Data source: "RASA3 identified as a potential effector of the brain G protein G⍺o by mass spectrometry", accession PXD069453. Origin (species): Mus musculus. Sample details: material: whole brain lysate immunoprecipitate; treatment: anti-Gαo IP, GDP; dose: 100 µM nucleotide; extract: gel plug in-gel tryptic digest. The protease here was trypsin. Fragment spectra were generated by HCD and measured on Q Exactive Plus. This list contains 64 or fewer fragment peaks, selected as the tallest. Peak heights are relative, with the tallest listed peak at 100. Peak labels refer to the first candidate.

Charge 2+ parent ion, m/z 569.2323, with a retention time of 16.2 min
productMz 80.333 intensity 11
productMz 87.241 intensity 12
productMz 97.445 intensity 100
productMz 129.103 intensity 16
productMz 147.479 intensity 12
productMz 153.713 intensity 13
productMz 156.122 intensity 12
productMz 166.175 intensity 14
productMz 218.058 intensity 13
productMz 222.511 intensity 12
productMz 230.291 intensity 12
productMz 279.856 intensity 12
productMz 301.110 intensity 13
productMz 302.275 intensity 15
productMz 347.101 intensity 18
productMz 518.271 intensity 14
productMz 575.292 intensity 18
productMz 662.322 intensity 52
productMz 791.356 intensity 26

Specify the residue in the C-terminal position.
Residue: arginine (R).

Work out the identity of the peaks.
* 218.058 = b2
* 347.101 = b3
* 518.271 = y5
* 575.292 = y6
* 662.322 = y7
* 791.356 = y8

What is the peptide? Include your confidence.
C(+57.02)GEESGGASQR, probability 0.99

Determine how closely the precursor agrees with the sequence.
The calculated m/z equals 569.2331; accordingly, the error equals -1.4 ppm.

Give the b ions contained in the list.
b2 and b3.